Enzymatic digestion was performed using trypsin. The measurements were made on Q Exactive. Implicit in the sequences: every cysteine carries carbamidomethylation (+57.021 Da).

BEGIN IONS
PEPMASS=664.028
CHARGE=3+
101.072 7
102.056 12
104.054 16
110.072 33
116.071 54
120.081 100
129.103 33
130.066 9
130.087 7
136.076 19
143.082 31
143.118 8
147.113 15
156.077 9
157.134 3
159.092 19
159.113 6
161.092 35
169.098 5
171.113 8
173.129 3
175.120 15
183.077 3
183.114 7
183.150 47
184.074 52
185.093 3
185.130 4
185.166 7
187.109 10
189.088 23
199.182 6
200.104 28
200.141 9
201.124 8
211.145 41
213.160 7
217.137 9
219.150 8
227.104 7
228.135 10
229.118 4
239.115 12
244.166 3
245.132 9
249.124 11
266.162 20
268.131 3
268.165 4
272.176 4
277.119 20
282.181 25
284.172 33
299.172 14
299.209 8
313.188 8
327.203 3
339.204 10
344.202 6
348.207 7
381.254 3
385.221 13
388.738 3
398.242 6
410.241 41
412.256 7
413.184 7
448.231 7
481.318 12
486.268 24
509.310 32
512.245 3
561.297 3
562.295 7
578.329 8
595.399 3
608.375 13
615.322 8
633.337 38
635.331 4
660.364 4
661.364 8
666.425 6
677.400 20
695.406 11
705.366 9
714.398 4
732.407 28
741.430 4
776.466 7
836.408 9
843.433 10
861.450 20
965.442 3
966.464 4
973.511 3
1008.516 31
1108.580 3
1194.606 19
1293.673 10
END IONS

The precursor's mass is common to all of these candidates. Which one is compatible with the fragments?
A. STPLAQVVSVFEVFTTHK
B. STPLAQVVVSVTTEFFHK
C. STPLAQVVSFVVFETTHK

A, which is STPLAQVVSVFEVFTTHK. Tally of matched b and y ions: 11 for A, 6 for B and 8 for C.

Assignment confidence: very strong, 99%
Fragment matches: imm Q = 101.072 | imm E = 102.056 | imm H = 110.072 | imm F = 120.081 | y1-H2O = 129.103 | y1-NH3 = 130.087 | y1 = 147.113 | a2 = 161.092 | b2 = 189.088 | y2-H2O = 266.162 | b3-H2O = 268.131 | internal PLA = 282.181 | y2 = 284.172 | internal AQV = 299.172 | internal LAQ = 313.188 | internal QVV = 327.203 | y3 = 385.221 | internal AQVV = 398.242 | internal PLAQ = 410.241 | internal LAQV = 412.256 | y4 = 486.268 | internal PLAQV = 509.310 | internal PLAQVV = 608.375 | y5-H2O = 615.322 | y5 = 633.337 | y6-H2O = 714.398 | y6 = 732.407 | y7-H2O = 843.433 | y7 = 861.450 | y8 = 1008.516 | y10 = 1194.606 | y11 = 1293.673